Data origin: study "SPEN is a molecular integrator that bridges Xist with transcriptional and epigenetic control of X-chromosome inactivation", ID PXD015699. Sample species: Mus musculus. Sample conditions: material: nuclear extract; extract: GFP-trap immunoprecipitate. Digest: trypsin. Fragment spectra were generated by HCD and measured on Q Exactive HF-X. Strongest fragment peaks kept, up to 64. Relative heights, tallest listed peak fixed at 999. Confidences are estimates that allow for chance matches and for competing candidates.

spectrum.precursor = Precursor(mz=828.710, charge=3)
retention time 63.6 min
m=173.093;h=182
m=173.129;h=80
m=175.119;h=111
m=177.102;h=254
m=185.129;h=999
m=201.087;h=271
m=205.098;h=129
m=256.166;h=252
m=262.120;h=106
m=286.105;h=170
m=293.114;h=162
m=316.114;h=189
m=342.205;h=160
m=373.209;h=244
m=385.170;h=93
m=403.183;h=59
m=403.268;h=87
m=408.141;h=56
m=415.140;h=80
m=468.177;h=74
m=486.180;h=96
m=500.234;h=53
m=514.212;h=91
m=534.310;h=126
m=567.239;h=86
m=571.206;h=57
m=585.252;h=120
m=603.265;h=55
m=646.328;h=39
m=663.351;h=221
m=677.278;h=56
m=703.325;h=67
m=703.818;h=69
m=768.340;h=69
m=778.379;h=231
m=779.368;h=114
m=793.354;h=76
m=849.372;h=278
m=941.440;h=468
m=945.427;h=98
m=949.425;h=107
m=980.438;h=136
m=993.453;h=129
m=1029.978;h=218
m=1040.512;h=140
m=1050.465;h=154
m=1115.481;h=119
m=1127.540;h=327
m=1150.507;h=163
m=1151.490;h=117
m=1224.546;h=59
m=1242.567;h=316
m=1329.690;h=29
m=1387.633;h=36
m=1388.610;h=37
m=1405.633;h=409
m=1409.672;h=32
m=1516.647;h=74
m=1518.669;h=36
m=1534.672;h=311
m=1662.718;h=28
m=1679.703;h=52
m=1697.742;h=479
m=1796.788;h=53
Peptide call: ALAEDSTVYEYDSVYDEMQKK (prob. 0.99)
Molecular formula: C108H162N24O41S
Theoretical neutral mass: 2483.1050 Da
Share of listed intensity explained: 66%
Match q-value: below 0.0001
Protein: Nuclear speckle splicing regulatory protein 1 (Nsrp1, Q5NCR9)
Observed mass: 2483.108 Da
Peak annotations: 173.09 [internal AE-CO], 185.13 [b2], 201.09 [internal AE], 256.17 [b3], 293.11 [internal YE], 316.11 [internal AED], 403.18 [internal DSTV], 403.27 [y3], 408.14 [internal EYD], 500.23 [b5], 534.31 [y4], 571.21 [internal YEYD], 646.33 [y5-NH3], 663.35 [y5], 703.33 [y11++], 778.38 [y6], 849.37 [y13++], 941.44 [y7], 949.43 [y15++], 1040.51 [y8], 1050.47 [y17++], 1127.54 [y9], 1150.51 [y19++], 1224.55 [b11-H2O], 1242.57 [b11], 1387.63 [y11-H2O], 1388.61 [y11-NH3], 1405.63 [y11], 1516.65 [y12-H2O], 1534.67 [y12], 1697.74 [y13], 1796.79 [y14]